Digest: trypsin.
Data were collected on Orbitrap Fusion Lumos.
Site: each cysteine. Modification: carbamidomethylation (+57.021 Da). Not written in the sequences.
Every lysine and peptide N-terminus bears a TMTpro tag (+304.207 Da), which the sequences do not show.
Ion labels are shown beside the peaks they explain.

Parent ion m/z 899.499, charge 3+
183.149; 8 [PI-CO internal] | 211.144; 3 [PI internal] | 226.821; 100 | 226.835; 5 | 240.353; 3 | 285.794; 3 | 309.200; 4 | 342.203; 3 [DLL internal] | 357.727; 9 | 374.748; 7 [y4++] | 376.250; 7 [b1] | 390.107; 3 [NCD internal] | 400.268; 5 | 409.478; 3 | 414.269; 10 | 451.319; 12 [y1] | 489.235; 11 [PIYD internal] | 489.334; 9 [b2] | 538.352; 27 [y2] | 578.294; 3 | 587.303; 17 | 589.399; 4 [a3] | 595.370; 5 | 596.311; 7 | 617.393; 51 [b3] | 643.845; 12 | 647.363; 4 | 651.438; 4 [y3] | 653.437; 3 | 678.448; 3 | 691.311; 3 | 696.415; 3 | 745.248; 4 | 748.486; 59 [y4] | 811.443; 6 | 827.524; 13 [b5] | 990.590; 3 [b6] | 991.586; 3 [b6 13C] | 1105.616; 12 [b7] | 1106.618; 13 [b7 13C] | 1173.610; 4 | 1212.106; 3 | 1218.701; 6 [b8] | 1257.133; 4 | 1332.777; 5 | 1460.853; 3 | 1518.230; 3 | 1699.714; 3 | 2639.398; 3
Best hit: ALQPIYDLLENCDVPISK (confidence 0.99)
Mods: only the fixed ones | Cleavages seen: 11 of 17 | Measured neutral mass: 2695.475 Da | Order not shown by the fragments: P4-I5, L9-V14